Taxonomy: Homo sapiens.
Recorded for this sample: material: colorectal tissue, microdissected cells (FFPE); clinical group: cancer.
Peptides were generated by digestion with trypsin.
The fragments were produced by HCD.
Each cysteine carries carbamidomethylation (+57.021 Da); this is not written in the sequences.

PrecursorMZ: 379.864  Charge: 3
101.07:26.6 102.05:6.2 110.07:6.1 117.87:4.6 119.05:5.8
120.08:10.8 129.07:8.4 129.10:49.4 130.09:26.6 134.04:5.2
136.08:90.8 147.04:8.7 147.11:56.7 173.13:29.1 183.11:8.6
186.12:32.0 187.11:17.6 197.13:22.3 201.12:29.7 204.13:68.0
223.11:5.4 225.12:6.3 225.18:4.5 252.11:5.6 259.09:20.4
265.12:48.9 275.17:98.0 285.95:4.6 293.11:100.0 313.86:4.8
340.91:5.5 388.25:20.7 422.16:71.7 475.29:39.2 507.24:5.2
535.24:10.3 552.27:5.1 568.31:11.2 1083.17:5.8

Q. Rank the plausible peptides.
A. YEELQSLAGK
Match probability: 98%

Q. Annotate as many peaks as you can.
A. 147.11 y1+; 204.13 y2+; 275.17 y3+; 388.25 y4+; 475.29 y5+; 293.11 b2+; 422.16 b3+; 535.24 b4+; 129.10 y1-H2O+; 130.09 y1-NH3+; 186.12 y2-H2O+; 187.11 y2-NH3+; 265.12 a2+; 507.24 a4+; 129.07 int AG; 173.13 int SL-CO; 183.11 int SL-H2O; 201.12 int SL; 259.09 int EE; 101.07 imm(Q); 102.05 imm(E); 136.08 imm(Y)